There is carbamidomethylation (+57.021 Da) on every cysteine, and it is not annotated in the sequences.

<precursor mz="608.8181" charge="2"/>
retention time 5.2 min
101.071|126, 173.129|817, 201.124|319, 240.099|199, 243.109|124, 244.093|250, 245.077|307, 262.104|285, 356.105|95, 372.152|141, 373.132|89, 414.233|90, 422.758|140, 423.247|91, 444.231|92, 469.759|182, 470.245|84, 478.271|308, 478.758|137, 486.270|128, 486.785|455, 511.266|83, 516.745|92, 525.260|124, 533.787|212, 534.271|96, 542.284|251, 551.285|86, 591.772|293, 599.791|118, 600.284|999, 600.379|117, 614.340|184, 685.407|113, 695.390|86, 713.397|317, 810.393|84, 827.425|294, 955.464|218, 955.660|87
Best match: SLERKVNQQD
Estimated confidence: firm
Calculated mass: 1215.6208 Da
Share of listed intensity explained: 61%
Cleavages seen: 7 of 9
Species: Escherichia coli
Measured neutral mass: 1215.622 Da
Residues the ladder does not order: S1-L2, V6-N7
Fragment annotation: 101.071 [imm(Q)], 173.129 [a(2)+], 201.124 [b(2)+], 243.109 [internal NQ], 244.093 [y(2)-H2O+], 245.077 [y(2)-NH3+], 262.104 [y(2)+], 372.152 [y(3)-H2O+], 373.132 [y(3)-NH3+], 414.233 [b(7)++], 444.231 [y(7)++], 469.759 [b(8)-NH3++], 478.271 [b(8)++], 486.270 [b(4)+], 533.787 [b(9)-NH3++], 542.284 [b(9)++], 599.791 [parent-H2O++], 600.284 [parent-NH3++], 614.340 [b(5)+], 695.390 [b(6)-H2O+]

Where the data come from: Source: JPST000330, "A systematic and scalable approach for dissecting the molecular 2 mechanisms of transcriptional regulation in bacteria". The specimen is from Escherichia coli. Digest: trypsin. The measurements used LTQ Orbitrap Elite as the mass spectrometer and HCD for fragmentation.